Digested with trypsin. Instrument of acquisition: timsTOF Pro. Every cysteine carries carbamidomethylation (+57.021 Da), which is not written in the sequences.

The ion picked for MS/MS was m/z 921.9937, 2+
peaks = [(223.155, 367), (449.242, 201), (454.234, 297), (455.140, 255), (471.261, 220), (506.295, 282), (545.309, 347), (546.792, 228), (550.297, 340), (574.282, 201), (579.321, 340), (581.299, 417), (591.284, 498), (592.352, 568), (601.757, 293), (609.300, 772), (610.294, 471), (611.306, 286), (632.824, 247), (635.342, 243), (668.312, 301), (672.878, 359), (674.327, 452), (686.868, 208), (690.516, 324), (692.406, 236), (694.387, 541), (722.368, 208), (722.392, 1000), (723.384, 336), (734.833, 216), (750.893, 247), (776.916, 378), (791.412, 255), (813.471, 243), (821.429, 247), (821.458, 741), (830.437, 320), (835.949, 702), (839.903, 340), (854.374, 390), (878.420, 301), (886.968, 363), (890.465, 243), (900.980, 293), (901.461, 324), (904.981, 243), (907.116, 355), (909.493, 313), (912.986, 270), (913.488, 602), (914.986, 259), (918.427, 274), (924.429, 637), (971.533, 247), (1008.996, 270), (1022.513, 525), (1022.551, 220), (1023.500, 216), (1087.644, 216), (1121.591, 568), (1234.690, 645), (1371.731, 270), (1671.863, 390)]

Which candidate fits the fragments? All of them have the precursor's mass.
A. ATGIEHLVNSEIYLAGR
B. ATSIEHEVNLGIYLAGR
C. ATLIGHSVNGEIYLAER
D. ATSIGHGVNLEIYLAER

The answer is A.

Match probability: 99%
What each peak is:
454.234 → b5-18
579.321 → y5
581.299 → a6
591.284 → b6-18
609.300 → b6
632.824 → b12^2+
692.406 → y6
694.387 → a7
722.392 → b7
750.893 → y13^2+
821.458 → b8
835.949 → y15^2+
890.465 → y8-18
912.986 → precursor-18^2+
913.488 → precursor-17^2+
1022.513 → b10
1121.591 → y10
1234.690 → y11
1371.731 → y12